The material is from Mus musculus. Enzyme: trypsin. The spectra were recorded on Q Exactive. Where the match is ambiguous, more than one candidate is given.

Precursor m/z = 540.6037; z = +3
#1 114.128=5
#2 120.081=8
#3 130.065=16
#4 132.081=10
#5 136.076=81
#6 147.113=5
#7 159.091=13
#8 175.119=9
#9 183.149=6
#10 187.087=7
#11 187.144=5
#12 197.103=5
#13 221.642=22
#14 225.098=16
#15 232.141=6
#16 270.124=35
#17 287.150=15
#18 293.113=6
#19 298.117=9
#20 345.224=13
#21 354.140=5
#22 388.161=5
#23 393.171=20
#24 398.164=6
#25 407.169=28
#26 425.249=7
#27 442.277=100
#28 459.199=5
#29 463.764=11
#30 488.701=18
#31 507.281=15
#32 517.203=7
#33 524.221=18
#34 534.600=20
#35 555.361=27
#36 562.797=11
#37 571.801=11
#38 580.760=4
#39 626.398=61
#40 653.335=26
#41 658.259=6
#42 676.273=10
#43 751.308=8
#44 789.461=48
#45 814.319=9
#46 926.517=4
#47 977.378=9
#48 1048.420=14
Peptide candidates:
#1 QWYESHYALPLGR 0.99
Mods: none; Elemental formula: C76H106N20O20; Calculated mass: 1618.7892 Da; Species: Mus musculus; Precursor neutral mass: 1618.789 Da; Residues whose order the peaks leave open: Q1-W2
Peak annotations: {"442.28": "y4", "136.08": "immonium Y", "626.40": "y6", "789.46": "y7", "407.17": "b6-18^2", "555.36": "y5", "653.34": "y11^2", "221.64": "y4^2", "534.60": "precursor-18^3", "488.70": "b7-18^2", "524.22": "b8-18^2", "225.10": "internal-SH", "287.15": "a2", "507.28": "y9^2", "1048.42": "b8-17", "159.09": "immonium W", "345.22": "y3", "463.76": "y8^2", "562.80": "y10-18^2", "571.80": "y10^2", "676.27": "b5-18", "175.12": "y1", "298.12": "b2-17", "814.32": "b6-17", "977.38": "b7-17", "425.25": "y4-17", "517.20": "internal-YESH", "232.14": "y2", "293.11": "internal-YE", "197.10": "internal-SH-28", "354.14": "internal-ESH", "388.16": "internal-SHY", "459.20": "internal-SHYA", "580.76": "b9-18^2", "926.52": "y8"}